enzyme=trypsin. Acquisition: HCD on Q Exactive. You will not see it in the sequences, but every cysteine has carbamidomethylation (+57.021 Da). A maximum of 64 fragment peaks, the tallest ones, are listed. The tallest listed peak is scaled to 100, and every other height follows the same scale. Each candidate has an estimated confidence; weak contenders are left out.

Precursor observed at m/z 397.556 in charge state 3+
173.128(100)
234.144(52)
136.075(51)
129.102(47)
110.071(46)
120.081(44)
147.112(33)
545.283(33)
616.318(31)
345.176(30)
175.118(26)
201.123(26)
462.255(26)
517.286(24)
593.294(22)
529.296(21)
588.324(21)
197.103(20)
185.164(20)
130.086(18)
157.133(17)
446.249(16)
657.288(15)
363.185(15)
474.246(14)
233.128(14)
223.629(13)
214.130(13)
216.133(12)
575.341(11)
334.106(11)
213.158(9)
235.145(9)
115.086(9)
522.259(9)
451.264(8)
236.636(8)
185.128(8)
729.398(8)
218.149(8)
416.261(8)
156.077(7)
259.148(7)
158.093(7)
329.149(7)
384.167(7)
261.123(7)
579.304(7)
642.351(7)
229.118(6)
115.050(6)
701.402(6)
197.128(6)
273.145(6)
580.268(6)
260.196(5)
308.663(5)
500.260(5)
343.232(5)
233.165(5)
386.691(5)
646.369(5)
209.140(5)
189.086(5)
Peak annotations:
  129.10 y1-H2O
  130.09 y1-NH3
  136.08 Imm-Y
  147.11 y1
  197.10 b2-NH3
  214.13 b2
  216.13 y2-H2O
  234.14 y2
  273.15 b5++
  308.66 b6++
  345.18 y3-H2O
  363.19 y3
  446.25 a4
  462.26 y4
  474.25 b4
  517.29 a5
  545.28 b5
  575.34 y5
  588.32 a6
  616.32 b6
  646.37 y6
  729.40 b7
Match: GRPYAALVESK
Match confidence: 0.99
Bond coverage: 8 of 10; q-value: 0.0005; Observed mass: 1189.646 Da